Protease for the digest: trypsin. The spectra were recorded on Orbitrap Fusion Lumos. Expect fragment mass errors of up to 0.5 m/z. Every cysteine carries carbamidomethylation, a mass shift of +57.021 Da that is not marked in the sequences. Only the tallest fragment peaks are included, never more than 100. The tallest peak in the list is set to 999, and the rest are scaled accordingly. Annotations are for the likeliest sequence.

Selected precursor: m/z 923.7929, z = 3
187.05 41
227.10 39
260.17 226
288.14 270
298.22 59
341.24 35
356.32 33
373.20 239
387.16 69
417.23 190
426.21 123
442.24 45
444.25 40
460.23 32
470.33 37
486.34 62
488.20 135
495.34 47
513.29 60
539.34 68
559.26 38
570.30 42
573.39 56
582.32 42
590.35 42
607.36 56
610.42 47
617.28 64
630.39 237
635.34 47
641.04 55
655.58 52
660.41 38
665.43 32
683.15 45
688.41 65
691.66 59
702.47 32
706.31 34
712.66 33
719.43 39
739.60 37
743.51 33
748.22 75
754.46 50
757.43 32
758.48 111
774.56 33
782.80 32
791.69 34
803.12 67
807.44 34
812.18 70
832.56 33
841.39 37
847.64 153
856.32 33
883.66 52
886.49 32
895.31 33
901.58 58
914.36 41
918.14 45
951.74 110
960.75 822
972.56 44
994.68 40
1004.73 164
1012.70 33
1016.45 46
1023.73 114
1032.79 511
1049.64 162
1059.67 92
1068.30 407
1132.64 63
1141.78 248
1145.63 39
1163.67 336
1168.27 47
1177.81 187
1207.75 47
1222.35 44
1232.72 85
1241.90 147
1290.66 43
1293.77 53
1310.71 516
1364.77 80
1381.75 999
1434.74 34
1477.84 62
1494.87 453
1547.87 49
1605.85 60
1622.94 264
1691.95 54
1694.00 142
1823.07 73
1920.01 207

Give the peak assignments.
ion	m/z
y3 +PTR	373.20
y4 +I	486.34
y5 +S	573.39
y6 +G	630.39
y7 +K	758.48
y9 +QY	1049.64
y10 +N	1163.67
y10++	582.32
y11 +F	1310.71
y12 +A	1381.75
y13 +I	1494.87
y14 +Q	1622.94
y14++	812.18
y15 +A	1694.00
y15++	847.64
y16 +E	1823.07
y17 +P	1920.01
y17++	960.75
y19++ +GS	1032.79
y20++ +A	1068.30
y21++ +F	1141.78
y23++ +EA	1241.90
b2 +TW	288.14
b3 +E	417.23
b4 +A	488.20
b5 +F	635.34
b6 +A	706.31
y10-H2O	1145.63
y11-NH3	1293.77
y12-NH3	1364.77
y13-NH3	1477.84
y14-NH3	1605.85
y17-H2O++	951.74
y19-H2O++	1023.73
y21-H2O++	1132.64
y23-H2O++	1232.72
b5-H2O	617.28
a2	260.17
a4	460.23
a5	607.36

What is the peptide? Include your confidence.
  TWEAFAGSPEAQIAFNQYKGSIPTR (prob. 0.99)

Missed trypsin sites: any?
n = 1; after K19.

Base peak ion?
m/z: 1381.75 | Ion: y12 | Description: the last 12 residues (AFNQYKGSIPTR), charge 1+